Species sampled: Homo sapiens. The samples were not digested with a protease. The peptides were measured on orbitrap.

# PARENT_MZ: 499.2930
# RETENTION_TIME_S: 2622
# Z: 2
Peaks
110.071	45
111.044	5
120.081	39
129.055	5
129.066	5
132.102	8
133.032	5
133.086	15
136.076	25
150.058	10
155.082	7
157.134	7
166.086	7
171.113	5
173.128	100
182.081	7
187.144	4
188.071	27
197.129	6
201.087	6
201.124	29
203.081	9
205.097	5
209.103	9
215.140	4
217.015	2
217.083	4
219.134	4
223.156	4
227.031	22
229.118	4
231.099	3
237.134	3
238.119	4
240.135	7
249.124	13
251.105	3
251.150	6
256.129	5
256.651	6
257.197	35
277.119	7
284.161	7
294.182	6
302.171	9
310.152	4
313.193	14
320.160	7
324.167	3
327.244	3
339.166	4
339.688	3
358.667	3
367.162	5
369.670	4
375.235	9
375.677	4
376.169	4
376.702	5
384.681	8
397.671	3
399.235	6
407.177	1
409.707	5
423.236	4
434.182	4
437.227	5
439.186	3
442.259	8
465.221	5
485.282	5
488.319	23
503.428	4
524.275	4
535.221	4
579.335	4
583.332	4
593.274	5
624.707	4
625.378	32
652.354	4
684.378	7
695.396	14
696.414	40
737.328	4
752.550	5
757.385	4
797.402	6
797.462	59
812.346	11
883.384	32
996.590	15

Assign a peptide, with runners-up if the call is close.
SLTAHLRSL
Reliability: secure

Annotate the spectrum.
immonium H = 110.071, y_1 = 132.102, a_2 = 173.128, int LT-CO = 187.144, int LT-H2O = 197.129, b_2 = 201.124, int AH = 209.103, int LT = 215.140, y_2 = 219.134, int HL-CO = 223.156, int HL = 251.150, b_3-H2O = 284.161, b_3 = 302.171, int TAH = 310.152, y_5²⁺ = 313.193, y_3 = 375.235, y_7²⁺ = 399.235, int LTAH = 423.236, y_4 = 488.319, y_5 = 625.378, y_6 = 696.414, y_7 = 797.462

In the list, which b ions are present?
b2 and b3.

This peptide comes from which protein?
Anaphase-promoting complex subunit 1 (ANAPC1, Q9H1A4), residues 300 to 308.

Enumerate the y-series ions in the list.
y1, y2, y3, y4, y5, y6 and y7.